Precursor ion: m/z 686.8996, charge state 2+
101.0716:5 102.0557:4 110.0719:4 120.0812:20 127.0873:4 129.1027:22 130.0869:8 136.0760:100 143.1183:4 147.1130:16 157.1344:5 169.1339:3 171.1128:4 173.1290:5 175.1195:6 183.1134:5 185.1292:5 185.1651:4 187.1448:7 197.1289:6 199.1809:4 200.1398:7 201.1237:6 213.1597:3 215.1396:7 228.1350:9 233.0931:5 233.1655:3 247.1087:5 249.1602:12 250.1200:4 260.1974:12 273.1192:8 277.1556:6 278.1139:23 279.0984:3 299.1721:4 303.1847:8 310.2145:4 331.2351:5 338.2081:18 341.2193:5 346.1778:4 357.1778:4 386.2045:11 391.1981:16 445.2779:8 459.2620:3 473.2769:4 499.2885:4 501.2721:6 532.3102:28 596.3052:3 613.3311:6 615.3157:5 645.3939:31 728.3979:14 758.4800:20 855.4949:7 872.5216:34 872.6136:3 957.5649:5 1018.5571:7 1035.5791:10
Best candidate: [-17.0265]-QILYNLLSNAIK (99%)
Elemental formula: C64H105N15O18 | Theoretical neutral mass: 1371.7762 Da
Peaks accounted for: immonium Q 101.0716; y1-H2O 129.1027; y1-NH3 130.0869; immonium Y 136.0760; y1 147.1130; AI-CO internal 157.1344; LS-CO internal 173.1290; LS-H2O internal 183.1134; AI internal 185.1292; a2 197.1289; NL-CO internal 200.1398; LS internal 201.1237; NL internal 228.1350; LY-CO internal 249.1602; YN-CO internal 250.1200; y2 260.1974; SNA internal 273.1192; LY internal 277.1556; YN internal 278.1139; NAI internal 299.1721; a3 310.2145; y3 331.2351; b3 338.2081; NLL internal 341.2193; LSNA internal 386.2045; LYN internal 391.1981; y4 445.2779; a4 473.2769; b4 501.2721; y5 532.3102; b5 615.3157; y6 645.3939; b6 728.3979; y7 758.4800; y8-NH3 855.4949; y8 872.5216; y9-NH3 1018.5571; y9 1035.5791

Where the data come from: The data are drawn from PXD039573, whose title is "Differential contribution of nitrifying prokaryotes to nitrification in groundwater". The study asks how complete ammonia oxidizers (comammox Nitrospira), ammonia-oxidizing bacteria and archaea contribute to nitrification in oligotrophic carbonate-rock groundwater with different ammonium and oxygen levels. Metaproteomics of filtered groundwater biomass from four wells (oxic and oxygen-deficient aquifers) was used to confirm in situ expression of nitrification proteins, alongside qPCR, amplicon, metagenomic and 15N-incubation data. The sample: material: groundwater filter biomass (0.2 µm); setting: karstic carbonate rock aquifer groundwater; extract: phenol-chloroform protein extract, in-gel tryptic digest. The protein sample was treated with trypsin for digestion. Spectra from Q Exactive HF, fragmentation method HCD.